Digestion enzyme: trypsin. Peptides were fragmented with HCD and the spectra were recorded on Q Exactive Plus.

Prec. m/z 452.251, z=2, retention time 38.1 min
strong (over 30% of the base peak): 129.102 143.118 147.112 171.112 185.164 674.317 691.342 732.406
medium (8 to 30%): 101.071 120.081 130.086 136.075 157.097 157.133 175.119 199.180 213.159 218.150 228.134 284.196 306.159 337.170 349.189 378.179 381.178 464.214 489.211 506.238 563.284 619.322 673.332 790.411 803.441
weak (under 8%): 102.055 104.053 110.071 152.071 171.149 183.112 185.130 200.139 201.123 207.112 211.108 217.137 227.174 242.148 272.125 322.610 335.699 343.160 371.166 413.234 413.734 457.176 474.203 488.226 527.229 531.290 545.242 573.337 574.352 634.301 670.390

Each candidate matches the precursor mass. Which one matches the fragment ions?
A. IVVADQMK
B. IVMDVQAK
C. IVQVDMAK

C, that is, IVQVDMAK.

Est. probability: 0.99
Annotation: 101.071 imm(Q), 104.053 imm(M), 129.102 y1-H2O, 130.086 y1-NH3, 147.112 y1, 185.164 a2, 200.139 y2-H2O, 201.123 y2-NH3, 213.159 b2, 218.150 y2, 228.134 int VQ, 337.170 y6-H2O++, 343.160 int QVD, 349.189 y3, 464.214 y4, 474.203 int QVDM, 563.284 y5, 673.332 y6-H2O, 674.317 y6-NH3, 691.342 y6, 790.411 y7
Apparently also in the isolation window: VALIQC[Carbamidomethyl]AK (2+, m/z 451.76): 171.112 b2, 284.196 b3, 378.179 y3, 506.238 y4, 619.322 y5, 732.406 y6, 803.441 y7